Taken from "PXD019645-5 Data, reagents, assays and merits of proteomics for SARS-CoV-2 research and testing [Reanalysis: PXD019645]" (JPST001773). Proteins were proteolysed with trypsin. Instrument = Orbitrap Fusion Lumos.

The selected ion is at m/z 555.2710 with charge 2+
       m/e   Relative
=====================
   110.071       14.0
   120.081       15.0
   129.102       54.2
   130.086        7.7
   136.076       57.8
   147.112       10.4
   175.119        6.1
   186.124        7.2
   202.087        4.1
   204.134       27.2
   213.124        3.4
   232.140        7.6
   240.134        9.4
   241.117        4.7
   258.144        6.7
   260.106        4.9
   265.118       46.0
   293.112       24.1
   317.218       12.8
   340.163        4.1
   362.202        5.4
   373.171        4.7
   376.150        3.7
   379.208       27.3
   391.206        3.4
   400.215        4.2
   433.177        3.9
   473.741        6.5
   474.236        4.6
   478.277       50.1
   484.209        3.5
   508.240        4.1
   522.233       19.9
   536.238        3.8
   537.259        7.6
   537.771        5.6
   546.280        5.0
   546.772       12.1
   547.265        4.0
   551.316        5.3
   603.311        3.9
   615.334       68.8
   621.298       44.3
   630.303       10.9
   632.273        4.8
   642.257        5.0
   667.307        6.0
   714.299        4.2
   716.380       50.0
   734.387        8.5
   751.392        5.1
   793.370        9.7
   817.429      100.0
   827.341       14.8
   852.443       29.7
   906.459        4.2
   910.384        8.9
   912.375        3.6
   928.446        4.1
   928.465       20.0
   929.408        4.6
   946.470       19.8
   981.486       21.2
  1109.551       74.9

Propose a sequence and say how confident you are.
YETTHVFGR, confident, 99%

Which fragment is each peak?
y1 = 175.119, y2 = 232.140, y3 = 379.208, y4 = 478.277, y5 = 615.334, y6 = 716.380, y7 = 817.429, y8 = 946.470, y8++ = 473.741, b2 = 293.112, y7-H2O++ = 400.215, y8-H2O = 928.465, b3-H2O = 376.150, a2 = 265.118, internal TTH = 340.163, imm(H) = 110.071, imm(F) = 120.081, imm(Y) = 136.076

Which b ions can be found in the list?
b2.